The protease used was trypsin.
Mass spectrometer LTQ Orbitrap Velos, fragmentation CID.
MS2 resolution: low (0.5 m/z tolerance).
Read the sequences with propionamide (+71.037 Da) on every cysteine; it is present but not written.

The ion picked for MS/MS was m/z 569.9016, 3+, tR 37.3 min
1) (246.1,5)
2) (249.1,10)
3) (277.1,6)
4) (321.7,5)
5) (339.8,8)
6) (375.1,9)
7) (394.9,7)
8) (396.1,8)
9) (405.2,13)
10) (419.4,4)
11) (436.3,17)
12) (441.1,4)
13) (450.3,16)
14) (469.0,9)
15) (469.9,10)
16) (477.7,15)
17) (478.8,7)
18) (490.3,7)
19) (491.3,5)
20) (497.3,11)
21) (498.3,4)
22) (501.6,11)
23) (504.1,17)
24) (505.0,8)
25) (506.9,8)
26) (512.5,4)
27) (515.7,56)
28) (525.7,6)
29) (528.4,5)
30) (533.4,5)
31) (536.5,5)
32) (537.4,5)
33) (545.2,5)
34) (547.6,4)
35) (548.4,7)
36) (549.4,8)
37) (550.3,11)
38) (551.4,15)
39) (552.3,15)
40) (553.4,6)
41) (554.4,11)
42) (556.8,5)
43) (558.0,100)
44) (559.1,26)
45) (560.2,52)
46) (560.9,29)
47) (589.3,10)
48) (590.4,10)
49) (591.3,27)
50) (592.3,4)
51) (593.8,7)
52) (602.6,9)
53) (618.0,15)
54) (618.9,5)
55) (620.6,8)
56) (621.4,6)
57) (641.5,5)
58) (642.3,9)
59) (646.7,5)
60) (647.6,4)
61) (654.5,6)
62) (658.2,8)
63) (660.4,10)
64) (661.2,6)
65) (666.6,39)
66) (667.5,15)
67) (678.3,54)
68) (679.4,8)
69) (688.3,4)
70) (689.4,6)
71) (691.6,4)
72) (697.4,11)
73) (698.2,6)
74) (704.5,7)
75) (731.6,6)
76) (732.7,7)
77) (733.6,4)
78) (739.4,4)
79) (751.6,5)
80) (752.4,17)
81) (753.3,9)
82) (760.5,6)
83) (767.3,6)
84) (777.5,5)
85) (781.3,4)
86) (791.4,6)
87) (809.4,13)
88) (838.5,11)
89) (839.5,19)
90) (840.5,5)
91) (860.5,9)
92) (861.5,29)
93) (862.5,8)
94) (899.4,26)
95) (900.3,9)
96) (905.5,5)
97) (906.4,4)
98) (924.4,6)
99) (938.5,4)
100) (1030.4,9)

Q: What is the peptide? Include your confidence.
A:
- DSDRDYFMSSEEAR, 99%

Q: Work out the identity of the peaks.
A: y2 246.1; y3 375.1; y4 504.1; y5 591.3; y6 678.3; y7 809.4; y7 2+ 405.2; y9 2+ 560.2; y10 2+ 618.0; b5 589.3; b6 752.4; b7 899.4; b7 2+ 450.3; b8 1030.4; b8 2+ 515.7; b10 2+ 602.6; b13 2+ 767.3; y8-H2O 2+ 469.9; b9-H2O 2+ 550.3; y5 isotope 592.3; y6 isotope 679.4; b7 isotope 900.3

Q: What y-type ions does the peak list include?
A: y2, y3, y4, y5, y6, y7, y9 and y10.

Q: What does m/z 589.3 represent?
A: That peak, m/z 589.3, is b5: the first 5 residues (DSDRD), charge 1+.

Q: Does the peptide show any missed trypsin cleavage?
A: 1, on the C-terminal side of R4.